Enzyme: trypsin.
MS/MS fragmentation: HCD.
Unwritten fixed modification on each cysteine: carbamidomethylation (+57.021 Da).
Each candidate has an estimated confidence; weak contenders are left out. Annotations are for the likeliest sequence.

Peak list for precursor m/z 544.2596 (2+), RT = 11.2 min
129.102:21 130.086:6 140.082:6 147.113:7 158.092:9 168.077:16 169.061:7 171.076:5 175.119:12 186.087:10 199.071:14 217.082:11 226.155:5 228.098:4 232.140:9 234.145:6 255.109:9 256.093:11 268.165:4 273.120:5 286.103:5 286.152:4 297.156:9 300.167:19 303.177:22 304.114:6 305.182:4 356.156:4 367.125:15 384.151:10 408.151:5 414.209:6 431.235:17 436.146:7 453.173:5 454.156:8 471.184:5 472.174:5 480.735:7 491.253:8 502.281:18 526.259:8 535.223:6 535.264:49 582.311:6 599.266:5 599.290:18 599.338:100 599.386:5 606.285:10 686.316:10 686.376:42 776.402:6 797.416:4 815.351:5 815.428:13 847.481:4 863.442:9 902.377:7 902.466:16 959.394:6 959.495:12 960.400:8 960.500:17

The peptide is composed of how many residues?
11 amino acid residues.

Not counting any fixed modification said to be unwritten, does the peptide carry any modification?
No reportable modification.

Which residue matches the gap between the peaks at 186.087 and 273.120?
That is a gap of 87.033, so it matches serine (S) (residue mass 87.032).

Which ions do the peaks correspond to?
y1 (175.119), y2 (232.140), y3 (303.177), y4 (431.235), y6^2 (300.167), b2 (186.087), b3 (273.120), y3-17 (286.152), y4-17 (414.209), b2-18 (168.077), b2-17 (169.061), b3-18 (255.109), b3-17 (256.093), b4-18 (384.151), b5-18 (471.184), a2 (158.092), internal-SES-18 (286.103), internal-PAQ (297.156), internal-SES (304.114)

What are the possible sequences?
- QGSESPAQAGR, confident

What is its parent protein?
Envoplakin (EVPL, Q92817), residues 902 to 912.